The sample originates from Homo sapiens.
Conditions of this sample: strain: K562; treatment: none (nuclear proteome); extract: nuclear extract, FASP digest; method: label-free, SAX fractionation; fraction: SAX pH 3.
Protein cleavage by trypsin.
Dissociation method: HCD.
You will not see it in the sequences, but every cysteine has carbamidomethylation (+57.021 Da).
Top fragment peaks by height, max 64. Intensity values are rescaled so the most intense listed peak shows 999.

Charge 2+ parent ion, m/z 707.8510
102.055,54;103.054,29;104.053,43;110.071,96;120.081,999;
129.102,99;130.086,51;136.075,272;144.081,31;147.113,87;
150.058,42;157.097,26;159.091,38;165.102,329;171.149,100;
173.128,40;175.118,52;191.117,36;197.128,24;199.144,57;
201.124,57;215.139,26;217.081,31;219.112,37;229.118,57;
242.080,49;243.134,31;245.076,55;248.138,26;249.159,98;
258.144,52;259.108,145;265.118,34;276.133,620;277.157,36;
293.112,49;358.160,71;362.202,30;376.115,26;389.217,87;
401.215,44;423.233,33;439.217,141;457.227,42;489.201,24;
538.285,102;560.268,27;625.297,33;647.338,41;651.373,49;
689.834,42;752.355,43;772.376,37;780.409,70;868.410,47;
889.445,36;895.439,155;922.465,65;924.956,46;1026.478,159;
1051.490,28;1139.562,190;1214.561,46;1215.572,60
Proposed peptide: FQIMN[+0.9840]EIVYEK
Confidence: 0.99
Modifications: deamidation on N5; Chemical formula: C65H99N13O20S; Monoisotopic mass: 1413.6850 Da; Precursor mass error: +1.7 ppm; Matched intensity: 63%; Cleavages seen: 8 of 10; From protein: U5 small nuclear ribonucleoprotein 200 kDa helicase (SNRNP200, O75643); Protein positions: 701-711; Protein's organism: Homo sapiens; Measured neutral mass: 1413.687 Da; Residues whose order the peaks leave open: F1-Q2, Y9-E10
Fragment assignments: 102.055 = Imm-E, 104.053 = Imm-M, 120.081 = Imm-F, 129.102 = y1-H2O, 130.086 = y1-NH3, 136.075 = Imm-Y, 147.113 = y1, 215.139 = int EI-CO, 217.081 = int N[+0.9840]E-CO, 243.134 = int EI, 245.076 = int N[+0.9840]E, 248.138 = a2, 258.144 = y2-H2O, 259.108 = b2-NH3, 265.118 = int YE-CO, 276.133 = b2, 293.112 = int YE, 358.160 = int N[+0.9840]EI, 376.115 = int MN[+0.9840]E, 389.217 = b3, 439.217 = y3, 457.227 = int N[+0.9840]EIV, 489.201 = int IMN[+0.9840]E, 538.285 = y4, 651.373 = y5, 780.409 = y6, 895.439 = y7, 1026.478 = y8